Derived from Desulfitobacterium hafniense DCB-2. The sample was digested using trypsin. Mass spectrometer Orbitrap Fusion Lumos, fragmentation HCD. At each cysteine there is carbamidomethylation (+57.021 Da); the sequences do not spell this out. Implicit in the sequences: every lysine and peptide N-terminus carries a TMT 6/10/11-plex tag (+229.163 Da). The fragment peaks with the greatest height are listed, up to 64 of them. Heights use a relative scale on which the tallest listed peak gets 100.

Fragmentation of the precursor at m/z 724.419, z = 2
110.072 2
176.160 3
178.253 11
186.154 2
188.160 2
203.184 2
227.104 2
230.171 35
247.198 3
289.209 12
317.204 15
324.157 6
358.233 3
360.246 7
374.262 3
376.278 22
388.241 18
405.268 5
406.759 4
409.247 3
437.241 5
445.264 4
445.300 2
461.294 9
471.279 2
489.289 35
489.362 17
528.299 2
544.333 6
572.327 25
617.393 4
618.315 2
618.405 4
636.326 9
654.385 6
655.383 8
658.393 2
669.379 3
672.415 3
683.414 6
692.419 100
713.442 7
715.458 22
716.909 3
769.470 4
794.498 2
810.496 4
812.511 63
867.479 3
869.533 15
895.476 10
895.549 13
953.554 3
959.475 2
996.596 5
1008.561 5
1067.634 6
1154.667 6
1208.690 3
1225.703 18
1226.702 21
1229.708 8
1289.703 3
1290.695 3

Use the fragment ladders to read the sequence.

Precursor m/z 724.419, charge 2+, neutral mass 1446.823 Da.

Reading the y ions from the C-terminus, with water plus a proton (19.018) as the start:
y1 376.278: +357.260 = K(+229.16)
y2 489.362: +113.084 = L/I
y3 618.405: +129.043 = E
y4 715.458: +97.053 = P
y5 812.511: +97.053 = P
Whole peptide (MH+) minus the last y ion: 635.32 = an open gap

From a start of one proton (1.007), the b ions read from the N-terminal end:
b1 317.204: +316.197 = S with the terminal +229.16
b2 388.241: +71.037 = A
b3 489.289: +101.048 = T
b4 636.326: +147.037 = M(+15.99)
b 959.475: +323.149 = tentatively H + W, order unknown
From the final b ion to the full peptide (MH+, water subtracted): 470.35 = tentatively K(+229.16) + L/I, order unknown

The peptide matched here is SATM(+15.99)PPEIK; its mass is calculated as 1446.816 Da. The mass differences alone cannot distinguish L from I.

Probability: 99%
Annotated peaks:
- 230.17: cleaved tag
- 289.21: a1
- 317.20: b1
- 324.16: int PPE
- 358.23: y4²⁺
- 360.25: a2
- 376.28: y1
- 388.24: b2
- 406.76: y5²⁺
- 437.24: int PPEI
- 461.29: a3
- 471.28: b3-H2O
- 489.29: b3
- 489.36: y2
- 572.33: b4-CH4SO
- 618.32: b4-H2O
- 618.41: y3
- 636.33: b4
- 669.38: b5-CH4SO
- 692.42: precursor-CH4SO²⁺
- 715.46: y4
- 794.50: y5-H2O
- 812.51: y5
- 895.48: b7-CH4SO
- 895.55: y6-CH4SO
- 959.48: b7
- 996.60: y7-CH4SO
- 1008.56: b8-CH4SO
- 1067.63: y8-CH4SO